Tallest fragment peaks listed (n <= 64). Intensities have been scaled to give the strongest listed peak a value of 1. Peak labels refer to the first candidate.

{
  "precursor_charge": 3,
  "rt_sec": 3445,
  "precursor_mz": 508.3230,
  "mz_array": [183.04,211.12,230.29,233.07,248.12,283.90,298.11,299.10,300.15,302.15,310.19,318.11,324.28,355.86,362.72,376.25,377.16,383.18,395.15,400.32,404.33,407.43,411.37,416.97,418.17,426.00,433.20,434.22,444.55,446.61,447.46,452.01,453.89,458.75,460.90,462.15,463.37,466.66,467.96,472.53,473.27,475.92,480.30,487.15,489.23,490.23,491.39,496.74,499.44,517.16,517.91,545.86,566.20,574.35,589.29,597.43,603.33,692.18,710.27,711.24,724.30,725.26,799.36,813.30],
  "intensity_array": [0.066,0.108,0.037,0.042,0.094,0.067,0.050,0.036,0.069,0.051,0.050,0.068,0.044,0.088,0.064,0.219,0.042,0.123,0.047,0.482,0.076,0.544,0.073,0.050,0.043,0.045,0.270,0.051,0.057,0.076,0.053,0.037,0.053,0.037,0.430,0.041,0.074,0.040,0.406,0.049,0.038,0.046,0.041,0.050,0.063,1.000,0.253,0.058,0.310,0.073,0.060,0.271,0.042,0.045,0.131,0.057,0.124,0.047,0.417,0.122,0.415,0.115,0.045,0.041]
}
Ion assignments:
ion	m/z
y1 +K[TMT6plex]	376.25
y2 +G	433.20
y3 +G	490.23
y4 +I	603.33
y6²⁺ +PL	407.43
b4	710.27
b4²⁺	355.86
b6²⁺ +PL	460.90
b8²⁺ +IG	545.86
b9²⁺ +G	574.35
y1 isotope	377.16
y2 isotope	434.22
y3 isotope	491.39
b4 isotope	711.24
Assignment: [TMT6plex]-MHVLPLIGGK[TMT6plex] [confident, 99%]
Elemental formula: C65[13C]8H125N15[15N]2O15S
Theoretical neutral mass: 1521.9471 Da
From protein: PH domain leucine-rich repeat-containing protein phosphatase 1 (PHLPP1, O60346)
Location: 582-591
Species: Homo sapiens
Measured neutral mass: 1521.947 Da
Residues the ladder does not order: M1-L4, P5-L6

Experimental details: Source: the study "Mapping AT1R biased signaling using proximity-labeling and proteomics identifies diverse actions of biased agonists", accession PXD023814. This sample is of Homo sapiens origin. Conditions of this sample: material: cells (streptavidin-enriched proximity-labeled proteins); genotype: doxycycline-inducible AT1R-APEX overexpression; extract: biotin-streptavidin enrichment; method: TMT multiplexed labeling, Orbitrap. Cleaved with trypsin. Fragmentation = CID. The fragment scans are low resolution (about ±0.5 m/z).